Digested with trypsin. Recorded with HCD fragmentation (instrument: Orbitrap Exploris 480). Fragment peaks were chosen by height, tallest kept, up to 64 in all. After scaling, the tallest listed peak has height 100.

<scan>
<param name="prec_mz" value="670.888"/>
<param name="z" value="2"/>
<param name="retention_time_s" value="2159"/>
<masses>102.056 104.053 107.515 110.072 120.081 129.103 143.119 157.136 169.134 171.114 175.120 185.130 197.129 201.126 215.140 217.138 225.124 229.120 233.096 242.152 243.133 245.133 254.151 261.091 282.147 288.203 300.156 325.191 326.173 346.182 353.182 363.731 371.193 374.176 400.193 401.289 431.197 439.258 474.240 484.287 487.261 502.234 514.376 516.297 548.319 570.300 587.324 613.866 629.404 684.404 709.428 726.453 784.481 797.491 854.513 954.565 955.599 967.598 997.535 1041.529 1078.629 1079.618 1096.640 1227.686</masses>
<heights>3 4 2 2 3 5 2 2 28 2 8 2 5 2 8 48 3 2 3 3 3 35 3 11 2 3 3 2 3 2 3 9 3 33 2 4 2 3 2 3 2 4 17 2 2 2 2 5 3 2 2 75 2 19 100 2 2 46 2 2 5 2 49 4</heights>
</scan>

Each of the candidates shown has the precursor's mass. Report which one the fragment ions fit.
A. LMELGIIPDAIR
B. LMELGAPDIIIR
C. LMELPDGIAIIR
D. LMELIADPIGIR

Answer: B
How many b and y ions does each candidate match? 11 for A, 15 for B, 10 for C and 9 for D.

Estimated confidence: 99%
Annotated peaks: 854.513 -> y8; 726.453 -> y6; 1096.640 -> y10; 217.138 -> a2; 967.598 -> y9; 245.133 -> b2; 374.176 -> b3; 797.491 -> y7; 514.376 -> y4; 261.091 -> int ME; 363.731 -> y6²⁺; 215.140 -> int EL-CO; 175.120 -> y1; 1078.629 -> y10-H2O; 401.289 -> y3; 104.053 -> M immonium; 1227.686 -> y11; 300.156 -> int ELG; 242.152 -> int LGA; 439.258 -> int PDII; 102.056 -> E immonium; 233.096 -> int ME-CO; 243.133 -> int EL; 629.404 -> y5; 288.203 -> y2; 326.173 -> int PDI; 371.193 -> int ELGA; 225.124 -> int EL-H2O; 171.114 -> int LG; 143.119 -> int LG-CO; 346.182 -> a3; 282.147 -> int ELG-H2O; 431.197 -> int MELG; 201.126 -> int DI-CO; 1079.618 -> y10-NH3; 229.120 -> int DI; 709.428 -> y6-NH3; 487.261 -> b4